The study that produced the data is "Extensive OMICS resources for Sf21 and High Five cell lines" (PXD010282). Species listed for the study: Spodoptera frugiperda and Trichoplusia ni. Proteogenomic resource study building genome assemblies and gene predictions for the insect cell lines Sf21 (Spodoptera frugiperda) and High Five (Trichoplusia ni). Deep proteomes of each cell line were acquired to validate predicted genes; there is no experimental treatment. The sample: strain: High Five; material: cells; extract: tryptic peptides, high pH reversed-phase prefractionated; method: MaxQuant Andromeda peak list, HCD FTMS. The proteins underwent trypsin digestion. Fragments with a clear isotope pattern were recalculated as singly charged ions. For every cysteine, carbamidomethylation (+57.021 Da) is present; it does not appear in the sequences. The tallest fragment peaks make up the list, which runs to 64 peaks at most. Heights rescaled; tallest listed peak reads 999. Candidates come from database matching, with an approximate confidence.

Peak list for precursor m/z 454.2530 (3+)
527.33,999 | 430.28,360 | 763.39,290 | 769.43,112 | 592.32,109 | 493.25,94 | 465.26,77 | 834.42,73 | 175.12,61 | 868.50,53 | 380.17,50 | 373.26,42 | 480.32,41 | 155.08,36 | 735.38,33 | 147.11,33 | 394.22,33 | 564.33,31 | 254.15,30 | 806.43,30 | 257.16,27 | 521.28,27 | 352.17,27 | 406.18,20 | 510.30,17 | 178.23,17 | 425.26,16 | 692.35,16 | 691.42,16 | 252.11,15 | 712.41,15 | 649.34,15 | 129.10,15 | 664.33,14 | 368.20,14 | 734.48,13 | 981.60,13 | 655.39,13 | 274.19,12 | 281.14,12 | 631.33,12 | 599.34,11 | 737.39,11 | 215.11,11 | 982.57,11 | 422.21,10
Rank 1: AGGGHLVGGGAPGVVR (confidence 99%)
PTMs: none; Chemical formula: C58H97N21O17; Precursor error: +0.0 ppm; Intensity explained: 88%; Cleavages seen: 11 of 15; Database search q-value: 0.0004; Organism: Trichoplusia ni; Precursor neutral mass: 1359.737 Da
Peak annotations:
155.08 PG internal
175.12 y1
252.11 GGH internal
254.15 PGV internal
257.16 y2-NH3
274.19 y2
352.17 a5
373.26 y3
380.17 b5
430.28 y4
465.26 a6
493.25 b6
510.30 y5-NH3
527.33 y5
564.33 a7
592.32 b7
631.33 b8-H2O
649.34 b8
655.39 y7
712.41 y8
763.39 b10
769.43 y9
806.43 a11
834.42 b11
868.50 y10
981.60 y11